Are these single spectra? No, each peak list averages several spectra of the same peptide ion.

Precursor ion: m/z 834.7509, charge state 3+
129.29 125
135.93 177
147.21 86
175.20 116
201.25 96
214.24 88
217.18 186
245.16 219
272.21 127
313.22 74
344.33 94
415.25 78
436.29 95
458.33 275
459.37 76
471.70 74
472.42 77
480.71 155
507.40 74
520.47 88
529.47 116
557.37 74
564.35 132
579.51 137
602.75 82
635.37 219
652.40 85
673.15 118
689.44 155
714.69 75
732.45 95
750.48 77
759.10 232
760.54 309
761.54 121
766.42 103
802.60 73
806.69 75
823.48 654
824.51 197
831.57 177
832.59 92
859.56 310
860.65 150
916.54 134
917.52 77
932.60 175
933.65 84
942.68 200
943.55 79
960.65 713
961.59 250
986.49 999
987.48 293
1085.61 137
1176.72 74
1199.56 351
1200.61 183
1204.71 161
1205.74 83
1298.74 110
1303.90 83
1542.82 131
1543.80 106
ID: RFAVGSAAVTPFVNVYGMAQC[+57.0215]TR, very high, 99%
Calculated monoisotopic mass: 2501.2308 Da
Explained intensity: 70%
Cleavages seen: 15 of 22
Order not shown by the fragments: R1-A7, C21-T22
Marked peaks: 175.20 = y1, 436.29 = y3, 564.35 = y4, 635.37 = y5, 766.42 = y6, 823.48 = y7, 986.49 = y8, 1085.61 = y9, 1199.56 = y10, 1298.74 = y11, 1542.82 = y13, 689.44 = b7, 760.54 = b8, 859.56 = b9, 960.65 = b10, 529.47 = b11^2+, 1204.71 = b12, 602.75 = b12^2+, 1303.90 = b13, 652.40 = b13^2+, 759.10 = b15^2+, 520.47 = b11-18^2+, 129.29 = a1, 732.45 = a8, 932.60 = a10, 1176.72 = a12, 831.57 = a9 or b16-18^2+, 761.54 = b8 M+1, 824.51 = y7 M+1, 860.65 = b9 M+1, 961.59 = b10 M+1, 987.48 = y8 M+1, 1200.61 = y10 M+1, 1205.74 = b12 M+1, 1543.80 = y13 M+1

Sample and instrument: The sample was sourced from Zea mays. MS2 fragmentation method: HCD. Fragments were measured at unit resolution, so match them within 0.5 m/z.